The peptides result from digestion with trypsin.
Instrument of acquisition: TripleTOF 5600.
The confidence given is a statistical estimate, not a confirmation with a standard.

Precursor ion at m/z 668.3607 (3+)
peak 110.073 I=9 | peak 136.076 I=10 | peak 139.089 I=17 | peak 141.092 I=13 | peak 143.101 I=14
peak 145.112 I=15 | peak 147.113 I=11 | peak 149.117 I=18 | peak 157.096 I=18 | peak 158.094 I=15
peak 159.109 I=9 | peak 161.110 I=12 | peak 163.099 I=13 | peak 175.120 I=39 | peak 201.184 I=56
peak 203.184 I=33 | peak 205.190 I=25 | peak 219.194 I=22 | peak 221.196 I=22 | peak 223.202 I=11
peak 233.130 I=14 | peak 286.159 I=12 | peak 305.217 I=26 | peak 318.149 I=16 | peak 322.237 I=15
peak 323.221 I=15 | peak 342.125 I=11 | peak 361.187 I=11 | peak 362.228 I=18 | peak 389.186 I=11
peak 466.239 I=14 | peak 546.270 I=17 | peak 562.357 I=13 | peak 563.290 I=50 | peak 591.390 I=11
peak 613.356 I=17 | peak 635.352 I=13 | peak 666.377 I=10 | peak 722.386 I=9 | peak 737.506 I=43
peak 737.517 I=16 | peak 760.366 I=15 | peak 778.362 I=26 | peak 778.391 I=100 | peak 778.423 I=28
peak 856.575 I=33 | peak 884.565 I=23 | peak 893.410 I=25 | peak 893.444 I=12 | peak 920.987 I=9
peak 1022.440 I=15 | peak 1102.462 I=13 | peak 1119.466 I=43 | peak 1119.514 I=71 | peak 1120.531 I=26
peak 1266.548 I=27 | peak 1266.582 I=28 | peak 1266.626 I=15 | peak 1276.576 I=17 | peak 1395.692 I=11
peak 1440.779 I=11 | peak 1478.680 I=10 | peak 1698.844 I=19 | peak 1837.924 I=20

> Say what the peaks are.
* 175.12 = y1 +R
* 466.24 = y4 +YGA
* 563.29 = y5 +P
* 361.19 = y7^2 +SA
* 778.39 = y8 +G
* 893.41 = y9 +D
* 1022.44 = y10 +E
* 1119.51 = y11 +P
* 1266.58 = y12 +F
* 737.52 = b1 +[+304.2054]-K[+304.2054]
* 884.57 = b2 +F
* 613.36 = b5^2 +PED
* 1440.78 = b8 +GSA
* 158.09 = y1-NH3
* 546.27 = y5-NH3
* 760.37 = y8-H2O
* 1102.46 = y11-NH3
* 856.58 = a2
* 136.08 = imm Y

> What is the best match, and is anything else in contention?
[+304.2054]-K[+304.2054]FPEDGSAPYGAR (0.99)

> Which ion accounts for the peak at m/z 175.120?
The ion observed at m/z 175.120 is y1. It represents the last residue (R), charge 1+.